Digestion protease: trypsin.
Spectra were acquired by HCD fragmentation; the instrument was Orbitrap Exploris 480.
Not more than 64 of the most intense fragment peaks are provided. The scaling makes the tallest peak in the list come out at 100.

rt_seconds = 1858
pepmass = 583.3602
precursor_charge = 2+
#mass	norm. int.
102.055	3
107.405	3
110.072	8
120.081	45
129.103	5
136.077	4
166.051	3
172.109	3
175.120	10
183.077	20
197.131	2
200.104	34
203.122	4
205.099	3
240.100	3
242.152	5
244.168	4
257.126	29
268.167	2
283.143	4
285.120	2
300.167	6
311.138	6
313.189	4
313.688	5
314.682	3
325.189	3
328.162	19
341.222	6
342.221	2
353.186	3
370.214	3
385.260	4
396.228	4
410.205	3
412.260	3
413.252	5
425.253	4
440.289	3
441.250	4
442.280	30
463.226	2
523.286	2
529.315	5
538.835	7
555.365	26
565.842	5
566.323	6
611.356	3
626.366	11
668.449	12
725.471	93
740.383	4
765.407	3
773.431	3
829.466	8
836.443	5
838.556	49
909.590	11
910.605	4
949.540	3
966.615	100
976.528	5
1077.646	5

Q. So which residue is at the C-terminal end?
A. That is arginine (R).

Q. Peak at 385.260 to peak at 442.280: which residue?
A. Between the peaks lies a gap of 57.020, matching glycine (G), for which the residue mass is 57.021.

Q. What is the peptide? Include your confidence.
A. AQGAIGLIGPLR 99%

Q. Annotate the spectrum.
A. 966.615 is y10 | 725.471 is y7 | 838.556 is y8 | 200.104 is b2 | 442.280 is y4 | 257.126 is b3 | 555.365 is y5 | 183.077 is b2-NH3 | 328.162 is b4 | 668.449 is y6 | 909.590 is y9 | 175.120 is y1 | 300.167 is a4 | 341.222 is int GLIG | 311.138 is b4-NH3 | 242.152 is int GAI | 413.252 is a5 | 1077.646 is y11-NH3 | 385.260 is y3 | 441.250 is b5 | 425.253 is y4-NH3 | 611.356 is b7 | 172.109 is a2 | 240.100 is b3-NH3 | 268.167 is int IGP
Likely interfering peptide: RPFVSLEFFPPKER, charge 3, m/z 583.66; its peaks: 529.315 is y4 | 626.366 is y5 | 773.431 is y6 | 829.466 is b7 | 976.528 is b8